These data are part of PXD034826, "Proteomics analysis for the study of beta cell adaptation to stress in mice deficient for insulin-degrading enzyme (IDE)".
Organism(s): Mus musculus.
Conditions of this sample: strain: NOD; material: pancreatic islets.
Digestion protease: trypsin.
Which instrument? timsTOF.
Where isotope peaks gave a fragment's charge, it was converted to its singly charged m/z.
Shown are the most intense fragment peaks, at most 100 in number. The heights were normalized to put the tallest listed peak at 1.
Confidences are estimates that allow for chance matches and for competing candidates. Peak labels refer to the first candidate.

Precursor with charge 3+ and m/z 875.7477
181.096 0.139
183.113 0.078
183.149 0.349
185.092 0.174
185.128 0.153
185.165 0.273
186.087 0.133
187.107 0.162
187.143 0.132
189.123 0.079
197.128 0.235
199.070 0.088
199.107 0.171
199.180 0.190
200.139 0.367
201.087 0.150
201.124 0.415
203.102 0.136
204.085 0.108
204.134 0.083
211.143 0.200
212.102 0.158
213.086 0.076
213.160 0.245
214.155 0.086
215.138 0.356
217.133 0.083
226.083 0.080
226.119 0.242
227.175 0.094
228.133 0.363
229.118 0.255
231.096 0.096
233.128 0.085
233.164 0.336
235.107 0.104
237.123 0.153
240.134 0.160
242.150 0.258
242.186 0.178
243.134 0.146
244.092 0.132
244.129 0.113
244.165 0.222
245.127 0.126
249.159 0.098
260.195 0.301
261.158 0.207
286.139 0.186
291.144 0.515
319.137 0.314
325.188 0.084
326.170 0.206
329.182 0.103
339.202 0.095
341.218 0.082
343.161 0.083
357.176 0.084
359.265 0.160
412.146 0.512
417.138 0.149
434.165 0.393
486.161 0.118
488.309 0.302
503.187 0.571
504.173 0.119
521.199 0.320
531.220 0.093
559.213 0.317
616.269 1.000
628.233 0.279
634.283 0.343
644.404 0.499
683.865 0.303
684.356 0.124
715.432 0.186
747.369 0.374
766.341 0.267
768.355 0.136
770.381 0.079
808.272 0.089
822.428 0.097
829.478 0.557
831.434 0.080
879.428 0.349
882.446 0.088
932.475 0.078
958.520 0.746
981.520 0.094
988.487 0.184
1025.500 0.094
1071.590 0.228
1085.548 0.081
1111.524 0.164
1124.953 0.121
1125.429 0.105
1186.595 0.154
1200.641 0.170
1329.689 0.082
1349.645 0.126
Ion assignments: int AGV = 228.133, y2-H2O = 242.186, y2 = 260.195, int GVE = 286.139, a2 = 291.144, b2 = 319.137, int LEN = 357.176, y3 = 359.265, b3-NH3 = 417.138, b3 = 434.165, y4 = 488.309, b4-H2O = 503.187, b4-NH3 = 504.173, b4 = 521.199, b5-H2O = 616.269, b5 = 634.283, y6 = 644.404, y7 = 715.432, b6 = 747.369, y8 = 829.478, y9 = 958.520, y10 = 1071.590, y11 = 1200.641, y12 = 1329.689
Interpretation: [Carbamidomethyl]-NFDSLISSNC[Carbamidomethyl]TEELENAGVEVLK
Estimated confidence: leaning, 75%
Precursor neutral mass: 2624.221 Da